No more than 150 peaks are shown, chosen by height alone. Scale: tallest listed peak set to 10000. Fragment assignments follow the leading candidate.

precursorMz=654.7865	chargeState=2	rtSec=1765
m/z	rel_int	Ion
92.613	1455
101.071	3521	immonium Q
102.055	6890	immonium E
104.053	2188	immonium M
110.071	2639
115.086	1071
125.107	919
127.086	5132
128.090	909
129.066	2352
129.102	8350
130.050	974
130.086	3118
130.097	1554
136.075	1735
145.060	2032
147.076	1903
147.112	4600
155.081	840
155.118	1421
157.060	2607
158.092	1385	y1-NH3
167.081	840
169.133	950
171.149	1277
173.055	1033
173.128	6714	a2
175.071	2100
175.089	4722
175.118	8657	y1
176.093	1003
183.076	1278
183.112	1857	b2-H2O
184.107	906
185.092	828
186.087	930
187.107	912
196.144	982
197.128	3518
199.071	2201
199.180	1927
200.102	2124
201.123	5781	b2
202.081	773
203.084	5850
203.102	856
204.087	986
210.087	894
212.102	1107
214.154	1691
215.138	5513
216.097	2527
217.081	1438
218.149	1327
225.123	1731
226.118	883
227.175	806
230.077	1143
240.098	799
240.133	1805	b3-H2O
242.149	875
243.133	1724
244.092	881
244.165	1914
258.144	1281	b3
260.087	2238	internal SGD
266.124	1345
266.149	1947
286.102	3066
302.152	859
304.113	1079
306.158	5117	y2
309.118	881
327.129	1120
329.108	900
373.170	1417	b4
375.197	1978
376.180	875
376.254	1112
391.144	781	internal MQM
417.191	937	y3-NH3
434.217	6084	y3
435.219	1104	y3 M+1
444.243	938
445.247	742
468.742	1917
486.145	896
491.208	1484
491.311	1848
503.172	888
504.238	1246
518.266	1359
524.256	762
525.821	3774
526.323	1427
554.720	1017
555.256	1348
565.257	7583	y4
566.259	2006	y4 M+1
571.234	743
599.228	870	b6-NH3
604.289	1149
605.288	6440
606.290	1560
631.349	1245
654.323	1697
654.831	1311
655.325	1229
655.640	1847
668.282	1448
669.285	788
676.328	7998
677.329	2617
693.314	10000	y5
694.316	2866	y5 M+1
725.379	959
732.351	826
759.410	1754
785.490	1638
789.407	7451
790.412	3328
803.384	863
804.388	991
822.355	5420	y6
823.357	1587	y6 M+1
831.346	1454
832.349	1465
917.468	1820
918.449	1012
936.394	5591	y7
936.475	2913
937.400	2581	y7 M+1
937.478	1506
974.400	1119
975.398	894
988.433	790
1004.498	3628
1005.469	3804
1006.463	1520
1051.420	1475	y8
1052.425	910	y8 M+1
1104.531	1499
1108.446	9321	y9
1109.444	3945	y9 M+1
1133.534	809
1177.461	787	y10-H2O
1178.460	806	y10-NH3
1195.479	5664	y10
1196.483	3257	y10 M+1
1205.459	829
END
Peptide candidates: {"LSGDNEQMQMR": 0.99}
Theoretical neutral mass: 1307.5598 Da; Error: -1.0 ppm; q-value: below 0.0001; Taxon: Sparus aurata; Neutral mass: 1307.558 Da; Order taken from the database: none
Apparently also in the isolation window: AMVSNAQLDNDK (2+, m/z 653.31): 147.112 y1, 203.084 b2, 302.152 b3, 376.180 y3, 491.208 y4, 604.289 y5, 732.351 y6, 803.384 y7

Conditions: The sample was prepared from Sparus aurata. Digest: trypsin. These spectra were measured on Q Exactive.